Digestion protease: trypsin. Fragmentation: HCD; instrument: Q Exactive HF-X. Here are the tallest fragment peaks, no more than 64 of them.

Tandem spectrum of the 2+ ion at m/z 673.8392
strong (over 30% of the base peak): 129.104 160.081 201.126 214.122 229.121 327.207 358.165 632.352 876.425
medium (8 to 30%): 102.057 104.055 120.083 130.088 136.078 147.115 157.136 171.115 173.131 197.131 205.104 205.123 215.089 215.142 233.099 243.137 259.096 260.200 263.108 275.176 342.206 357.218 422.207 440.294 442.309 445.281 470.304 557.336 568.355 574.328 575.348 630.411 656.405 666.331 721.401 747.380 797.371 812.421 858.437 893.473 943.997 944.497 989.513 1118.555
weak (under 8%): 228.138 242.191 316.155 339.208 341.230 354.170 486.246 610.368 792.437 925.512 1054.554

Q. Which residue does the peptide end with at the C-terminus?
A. Lysine, symbol K.

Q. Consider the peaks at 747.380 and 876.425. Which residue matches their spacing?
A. The distance between the peaks is 129.045, which fits the residue mass of glutamate (E), 129.043.

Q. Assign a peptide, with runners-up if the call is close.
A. VEEIEDPLM(ox)QK
Assignment confidence: 0.99

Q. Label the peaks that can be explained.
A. imm(E) 102.057, imm(M) 104.055, y1-H2O 129.104, y1-NH3 130.088, y1 147.115, a2 201.126, EI-CO internal 215.142, b2 229.121, EI internal 243.137, EE internal 259.096, y2 275.176, b3 358.165, PLM(ox)Q internal 486.246, y5-CH4SO 568.355, y5 632.352, y6 747.380, y7-CH4SO 812.421, y7 876.425, y8-CH4SO 925.512, y8 989.513, y9-CH4SO 1054.554, y9 1118.555
Probably mixed in: MTALRPPTNDEAFEGQIK (3+), giving b2 233.099, y2 260.200, y4 445.281, y5 574.328, y6 721.401, y7 792.437